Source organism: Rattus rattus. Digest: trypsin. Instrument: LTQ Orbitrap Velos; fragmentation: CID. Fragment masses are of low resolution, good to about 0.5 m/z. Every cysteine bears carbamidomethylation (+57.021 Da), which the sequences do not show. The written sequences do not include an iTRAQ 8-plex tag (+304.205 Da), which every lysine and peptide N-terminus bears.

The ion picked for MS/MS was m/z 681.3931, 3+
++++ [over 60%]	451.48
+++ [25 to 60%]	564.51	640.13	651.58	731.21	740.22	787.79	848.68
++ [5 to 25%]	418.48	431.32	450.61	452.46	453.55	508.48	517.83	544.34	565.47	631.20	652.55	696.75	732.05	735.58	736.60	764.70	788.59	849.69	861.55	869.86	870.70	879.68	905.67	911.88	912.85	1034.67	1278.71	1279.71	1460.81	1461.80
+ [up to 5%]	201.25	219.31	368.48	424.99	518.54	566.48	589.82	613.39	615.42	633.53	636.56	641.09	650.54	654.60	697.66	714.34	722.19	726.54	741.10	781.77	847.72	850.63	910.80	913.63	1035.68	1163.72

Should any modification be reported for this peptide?
Yes, record oxidation on M2.

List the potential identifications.
IM[Oxidation]VALGEEDLSIK, probability 99%

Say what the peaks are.
418.48 b1, 451.48 y1, 452.46 y1 13C, 517.83 b7^2, 564.51 y2, 633.53 y3-H2O, 636.56 a3, 640.13 b9^2, 651.58 y3, 652.55 y3 13C, 654.60 y9^2, 696.75 b10^2, 731.21 b11-H2O^2, 735.58 b4, 736.60 b4 13C, 740.22 b11^2, 764.70 y4, 787.79 b12-H2O^2, 848.68 b5, 849.69 b5 13C, 879.68 y5, 905.67 b6, 1034.67 b7, 1035.68 b7 13C, 1163.72 b8, 1278.71 b9, 1279.71 b9 13C

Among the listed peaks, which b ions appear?
b1, b4, b5, b6, b7, b8, b9, b10 and b11.

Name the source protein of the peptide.
[Pyruvate dehydrogenase (acetyl-transferring)] kinase isozyme 2, mitochondrial (Pdk2, Q64536, Rattus norvegicus), residues 275 to 287.

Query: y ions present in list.
y1, y2, y3, y4, y5 and y9.